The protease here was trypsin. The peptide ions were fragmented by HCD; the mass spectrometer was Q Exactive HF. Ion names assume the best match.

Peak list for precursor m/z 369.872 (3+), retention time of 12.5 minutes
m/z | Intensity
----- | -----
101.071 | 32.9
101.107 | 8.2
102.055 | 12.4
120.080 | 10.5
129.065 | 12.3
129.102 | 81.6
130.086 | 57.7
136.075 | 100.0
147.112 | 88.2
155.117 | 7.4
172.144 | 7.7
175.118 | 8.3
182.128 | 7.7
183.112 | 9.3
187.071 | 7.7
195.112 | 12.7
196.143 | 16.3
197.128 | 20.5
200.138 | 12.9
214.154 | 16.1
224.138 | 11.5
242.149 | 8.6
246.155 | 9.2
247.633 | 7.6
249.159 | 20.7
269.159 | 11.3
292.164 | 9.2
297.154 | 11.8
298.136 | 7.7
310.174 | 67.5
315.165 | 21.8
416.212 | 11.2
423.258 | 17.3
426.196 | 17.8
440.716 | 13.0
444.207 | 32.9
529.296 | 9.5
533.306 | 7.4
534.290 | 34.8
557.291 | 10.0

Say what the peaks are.
147.112 y1+ | 310.174 y2+ | 423.258 y3+ | 200.138 b2+ | 315.165 b3+ | 444.207 b4+ | 557.291 b5+ | 129.102 y1-H2O+ | 130.086 y1-NH3+ | 292.164 y2-H2O+ | 533.306 y4-H2O+ | 534.290 y4-NH3+ | 182.128 b2-H2O+ | 183.112 b2-NH3+ | 297.154 b3-H2O+ | 298.136 b3-NH3+ | 426.196 b4-H2O+ | 101.107 a1+ | 172.144 a2+ | 416.212 a4+ | 529.296 a5+ | 187.071 int(AD) | 214.154 int(IQ-CO) | 242.149 int(IQ) | 101.071 imm Q | 102.055 imm E | 136.075 imm Y

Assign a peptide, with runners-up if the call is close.
KADEIQIYK, probability 0.99

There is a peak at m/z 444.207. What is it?
m/z 444.207 corresponds to b4+, i.e. the first 4 residues (KADE), charge 1+.

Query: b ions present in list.
b2, b3, b4 and b5.

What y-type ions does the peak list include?
y1, y2 and y3.

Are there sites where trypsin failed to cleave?
The number of missed sites is 1: after K1.